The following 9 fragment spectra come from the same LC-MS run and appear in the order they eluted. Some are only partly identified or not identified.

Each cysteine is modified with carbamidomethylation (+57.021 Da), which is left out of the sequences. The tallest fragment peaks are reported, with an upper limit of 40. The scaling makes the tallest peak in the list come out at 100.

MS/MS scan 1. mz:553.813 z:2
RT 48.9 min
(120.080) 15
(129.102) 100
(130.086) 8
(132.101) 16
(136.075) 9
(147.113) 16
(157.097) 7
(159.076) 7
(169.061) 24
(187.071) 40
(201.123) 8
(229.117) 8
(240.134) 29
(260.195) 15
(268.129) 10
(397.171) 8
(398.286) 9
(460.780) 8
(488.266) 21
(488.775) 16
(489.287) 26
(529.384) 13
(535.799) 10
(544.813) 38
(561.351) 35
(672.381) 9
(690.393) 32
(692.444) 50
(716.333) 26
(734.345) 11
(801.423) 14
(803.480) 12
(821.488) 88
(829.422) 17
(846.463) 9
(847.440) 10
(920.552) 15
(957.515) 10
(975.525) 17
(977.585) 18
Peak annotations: none
Plausible peptides: no confident match

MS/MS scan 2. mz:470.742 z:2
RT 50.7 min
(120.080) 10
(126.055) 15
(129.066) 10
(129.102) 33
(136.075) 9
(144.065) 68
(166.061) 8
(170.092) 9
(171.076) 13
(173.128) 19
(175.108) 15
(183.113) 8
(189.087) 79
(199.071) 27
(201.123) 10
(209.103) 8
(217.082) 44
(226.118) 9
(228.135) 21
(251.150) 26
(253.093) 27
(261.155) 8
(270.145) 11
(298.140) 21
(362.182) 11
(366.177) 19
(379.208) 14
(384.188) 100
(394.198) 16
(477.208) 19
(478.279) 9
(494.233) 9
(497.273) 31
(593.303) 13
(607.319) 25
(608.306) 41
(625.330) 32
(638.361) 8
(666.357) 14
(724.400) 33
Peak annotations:
384.188: y3 +HDI
497.273: y4 +I
625.330: y5 +Q
724.400: y6 +V
217.082: b2 +DT
366.177: y3-H2O
607.319: y5-H2O
608.306: y5-NH3
199.071: b2-H2O
298.140: b3-H2O
189.087: a2
173.128: int(TV-CO)
183.113: int(TV-H2O)
201.123: int(TV)
228.135: int(VQ)
251.150: int(IH)
253.093: int(HD)
379.208: int(QIH)
478.279: int(VQIH)
494.233: int(QIHD)
Plausible peptides:
1. DTVQIHDI	very high, 99%
Mods: none

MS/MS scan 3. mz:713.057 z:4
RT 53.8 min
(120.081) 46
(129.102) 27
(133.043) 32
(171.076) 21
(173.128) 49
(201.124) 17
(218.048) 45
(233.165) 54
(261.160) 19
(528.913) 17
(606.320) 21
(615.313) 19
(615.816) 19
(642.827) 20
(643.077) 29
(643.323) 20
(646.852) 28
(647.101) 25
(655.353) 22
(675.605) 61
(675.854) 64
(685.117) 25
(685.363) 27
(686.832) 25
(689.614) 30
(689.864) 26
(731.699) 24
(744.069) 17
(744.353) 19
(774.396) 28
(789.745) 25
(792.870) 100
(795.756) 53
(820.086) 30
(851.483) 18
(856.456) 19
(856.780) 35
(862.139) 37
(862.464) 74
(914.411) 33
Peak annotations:
686.832: y12^2+
744.353: y13^2+ +D
792.870: y14^2+ +P
528.913: y14^3+
914.411: y17^2+ +GAD
201.124: b2 +SL
129.102: y1-H2O
173.128: a2
133.043: immonium C(cam)
Plausible peptides:
1. SLTEACCAEGADPDCYDTRTSALSAK	low, 60%

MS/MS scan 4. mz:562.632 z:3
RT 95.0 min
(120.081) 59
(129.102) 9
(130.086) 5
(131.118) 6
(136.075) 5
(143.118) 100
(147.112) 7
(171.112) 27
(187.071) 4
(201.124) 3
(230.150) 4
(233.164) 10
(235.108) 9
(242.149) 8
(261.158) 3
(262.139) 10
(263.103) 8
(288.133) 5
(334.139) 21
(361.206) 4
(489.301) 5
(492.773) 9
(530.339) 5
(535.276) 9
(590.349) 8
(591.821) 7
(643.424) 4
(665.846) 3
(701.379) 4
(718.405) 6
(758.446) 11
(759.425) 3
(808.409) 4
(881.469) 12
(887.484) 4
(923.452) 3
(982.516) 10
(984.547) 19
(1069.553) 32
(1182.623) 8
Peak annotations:
147.112: y1 +K
262.139: y2 +D
361.206: y3 +V
489.301: y4 +K
590.349: y5 +T
718.405: y6 +Q
881.469: y7 +Y
982.516: y8 +T
1069.553: y9 +S
535.276: y9^2+
1182.623: y10 +L
591.821: y10^2+
171.112: b2 +GI
242.149: b3 +A
129.102: y1-H2O
130.086: y1-NH3
701.379: y6-NH3
143.118: a2
187.071: int(AD)
201.124: int(LS)
230.150: int(TK)
233.164: int(FL-CO)
235.108: int(DF-CO)
261.158: int(FL)
263.103: int(DF)
334.139: int(ADF)
120.081: immonium F
136.075: immonium Y
Plausible peptides:
1. GIADFLSTYQTKVDK	very high, 99%
Mods: none

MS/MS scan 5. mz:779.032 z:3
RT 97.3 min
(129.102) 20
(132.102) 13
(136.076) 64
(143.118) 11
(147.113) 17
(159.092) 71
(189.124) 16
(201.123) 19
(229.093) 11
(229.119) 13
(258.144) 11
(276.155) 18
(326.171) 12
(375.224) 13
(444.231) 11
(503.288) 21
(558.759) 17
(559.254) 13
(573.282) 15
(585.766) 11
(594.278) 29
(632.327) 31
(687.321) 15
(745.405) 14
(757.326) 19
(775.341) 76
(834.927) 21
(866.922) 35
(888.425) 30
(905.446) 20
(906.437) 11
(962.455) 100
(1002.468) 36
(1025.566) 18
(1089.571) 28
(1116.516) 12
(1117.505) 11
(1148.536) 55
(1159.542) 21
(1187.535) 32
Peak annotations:
147.113: y1 +K
276.155: y2 +E
375.224: y3 +V
503.288: y4 +Q
632.327: y5 +E
745.405: y6 +L
905.446: y7 +C
962.455: y8 +G
1148.536: y9 +W
573.282: b5
775.341: b7 +SD
888.425: b8 +I
1002.468: b9 +N
1116.516: b10 +N
558.759: b10^2+
1187.535: b11 +A
594.278: b11^2+
687.321: b12^2+ +W
129.102: y1-H2O
258.144: y2-H2O
229.093: b4-NH3^2+
757.326: b7-H2O
585.766: b11-NH3^2+
201.123: int(DI-CO)
229.119: int(DI)
159.092: immonium W
Plausible peptides:
1. EGRMVSDINNAWGCLEQVEK	very high, 99%
Mods: only the fixed ones

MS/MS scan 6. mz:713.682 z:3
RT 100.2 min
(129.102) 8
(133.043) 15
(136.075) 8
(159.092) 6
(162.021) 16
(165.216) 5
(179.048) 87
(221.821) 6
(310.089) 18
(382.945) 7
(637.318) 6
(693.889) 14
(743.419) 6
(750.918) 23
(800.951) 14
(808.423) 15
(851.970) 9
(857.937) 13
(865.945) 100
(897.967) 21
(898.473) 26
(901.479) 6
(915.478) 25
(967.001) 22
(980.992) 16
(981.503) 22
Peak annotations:
179.048: y1 +C
310.089: y2 +M
897.967: y15^2+
808.423: b14^2+
865.945: b15^2+ +D
915.478: b16^2+ +V
980.992: b17^2+ +M
133.043: immonium C(cam)
898.473: y15^2+ iso1
Plausible peptides:
1. DDNPNLPRLVRPEVDVMC	high, 90%
Mods: only the fixed ones

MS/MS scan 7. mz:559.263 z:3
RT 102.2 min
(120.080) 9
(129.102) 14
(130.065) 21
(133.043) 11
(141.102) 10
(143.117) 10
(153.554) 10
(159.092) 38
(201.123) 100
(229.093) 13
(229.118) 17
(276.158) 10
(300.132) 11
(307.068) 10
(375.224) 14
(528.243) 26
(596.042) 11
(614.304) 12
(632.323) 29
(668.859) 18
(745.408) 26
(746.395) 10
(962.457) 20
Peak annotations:
276.158: y2 +EK
375.224: y3 +V
632.323: y5 +EQ
745.408: y6 +L
962.457: y8 +GC
229.118: b2 +DI
528.243: b5 +NNA
129.102: y1-H2O
614.304: y5-H2O
201.123: a2
229.093: int(NN)
300.132: int(NNA)
133.043: immonium C(cam)
159.092: immonium W
Plausible peptides:
1. DINNAWGCLEQVEK	very high, 99%
Mods: only the fixed ones

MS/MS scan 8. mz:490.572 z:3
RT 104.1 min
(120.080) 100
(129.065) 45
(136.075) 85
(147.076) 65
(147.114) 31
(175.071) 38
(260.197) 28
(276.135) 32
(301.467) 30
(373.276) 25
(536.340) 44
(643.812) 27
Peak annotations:
147.114: y1 +K
260.197: y2 +L
373.276: y3 +L
536.340: y4 +Y
175.071: b2 +SS
147.076: a2
276.135: int(FQ)
120.080: immonium F
136.075: immonium Y
Plausible peptides:
1. SSSSFQYM(ox)YLLK	high, 90%
Mods: oxidation on M8

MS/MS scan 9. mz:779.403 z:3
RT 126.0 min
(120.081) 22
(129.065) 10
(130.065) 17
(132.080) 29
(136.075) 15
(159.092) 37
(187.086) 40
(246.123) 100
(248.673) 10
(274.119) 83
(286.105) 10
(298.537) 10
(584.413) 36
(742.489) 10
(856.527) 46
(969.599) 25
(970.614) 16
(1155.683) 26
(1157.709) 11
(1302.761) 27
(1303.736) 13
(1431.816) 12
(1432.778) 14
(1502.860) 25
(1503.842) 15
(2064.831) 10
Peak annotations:
584.413: y5
742.489: y7 +GT
856.527: y8 +N
969.599: y9 +I
1155.683: y10 +W
1302.761: y11 +F
1431.816: y12 +E
1502.860: y13 +A
274.119: b2 +SW
246.123: a2
120.081: immonium F
159.092: immonium W
Plausible peptides:
1. SWESSSGIAEFWINGTPLVKK	high, 90%
Mods: none

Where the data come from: The specimen is from Homo sapiens. The protein sample was treated with trypsin for digestion. Fragmentation by HCD; spectra measured on LTQ Orbitrap Elite.